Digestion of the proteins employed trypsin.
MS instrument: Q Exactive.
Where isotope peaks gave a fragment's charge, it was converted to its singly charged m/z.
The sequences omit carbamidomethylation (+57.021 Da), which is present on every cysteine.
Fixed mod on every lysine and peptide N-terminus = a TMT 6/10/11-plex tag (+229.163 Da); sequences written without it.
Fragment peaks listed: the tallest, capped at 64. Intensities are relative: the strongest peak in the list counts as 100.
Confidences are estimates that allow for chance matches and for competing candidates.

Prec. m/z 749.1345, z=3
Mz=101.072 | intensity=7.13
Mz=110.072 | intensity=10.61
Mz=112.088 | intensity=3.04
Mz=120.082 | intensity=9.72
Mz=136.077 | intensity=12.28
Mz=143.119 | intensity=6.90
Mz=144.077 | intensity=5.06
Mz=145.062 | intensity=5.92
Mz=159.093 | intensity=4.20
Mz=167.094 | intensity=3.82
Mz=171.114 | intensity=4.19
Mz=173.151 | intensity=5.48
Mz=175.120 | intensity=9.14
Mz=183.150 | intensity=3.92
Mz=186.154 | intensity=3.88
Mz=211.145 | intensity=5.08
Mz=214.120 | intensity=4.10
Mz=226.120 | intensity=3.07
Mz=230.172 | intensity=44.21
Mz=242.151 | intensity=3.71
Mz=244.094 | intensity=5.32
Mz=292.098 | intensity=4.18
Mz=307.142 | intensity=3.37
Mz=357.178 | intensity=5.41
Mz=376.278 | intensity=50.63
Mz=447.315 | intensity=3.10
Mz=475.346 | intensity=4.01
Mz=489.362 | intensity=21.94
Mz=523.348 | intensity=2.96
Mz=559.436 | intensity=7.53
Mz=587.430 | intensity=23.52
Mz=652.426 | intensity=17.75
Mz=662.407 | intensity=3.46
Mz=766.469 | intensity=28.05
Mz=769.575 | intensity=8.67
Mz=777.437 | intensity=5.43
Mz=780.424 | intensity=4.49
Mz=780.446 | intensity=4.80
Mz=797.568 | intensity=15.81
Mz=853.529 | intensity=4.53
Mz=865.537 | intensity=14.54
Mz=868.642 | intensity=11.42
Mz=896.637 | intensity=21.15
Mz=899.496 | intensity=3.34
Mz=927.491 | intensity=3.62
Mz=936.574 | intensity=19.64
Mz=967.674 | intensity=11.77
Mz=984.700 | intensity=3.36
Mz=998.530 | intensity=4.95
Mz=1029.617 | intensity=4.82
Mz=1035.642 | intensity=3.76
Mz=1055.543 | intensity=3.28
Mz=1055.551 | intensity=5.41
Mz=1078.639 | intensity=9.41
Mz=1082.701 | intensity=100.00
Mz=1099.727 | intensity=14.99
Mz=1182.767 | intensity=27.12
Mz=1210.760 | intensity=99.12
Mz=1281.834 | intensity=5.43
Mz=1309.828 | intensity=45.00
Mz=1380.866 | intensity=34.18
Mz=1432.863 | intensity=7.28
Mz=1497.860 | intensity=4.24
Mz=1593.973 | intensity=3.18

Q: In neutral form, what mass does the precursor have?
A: Result 2244.382 Da; calc: (m/z − 1.00728) × 3.

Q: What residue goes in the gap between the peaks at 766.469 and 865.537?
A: Delta = 99.068; match: valine (V) (residue mass 99.068).

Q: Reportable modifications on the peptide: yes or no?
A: No, none to report.

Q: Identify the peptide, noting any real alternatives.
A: KPLVADQVAVNYLK
Posterior probability: 99%

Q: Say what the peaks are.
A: 101.072 Q immonium, 136.077 Y immonium, 143.119 int(VA-CO), 171.114 int(VA), 183.150 int(PL-CO), 211.145 int(PL), 214.120 int(VN), 230.172 tag ion, 244.094 int(DQ), 376.278 y(1), 489.362 y(2), 559.436 a(1), 587.430 b(1), 652.426 y(3), 766.469 y(4), 769.575 a(3), 797.568 b(3), 865.537 y(5), 868.642 a(4), 896.637 b(4), 936.574 y(6), 967.674 b(5), 1035.642 y(7), 1082.701 b(6), 1182.767 a(7), 1210.760 b(7), 1281.834 a(8), 1309.828 b(8), 1380.866 b(9), 1593.973 b(11)

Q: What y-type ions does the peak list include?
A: y1, y2, y3, y4, y5, y6 and y7.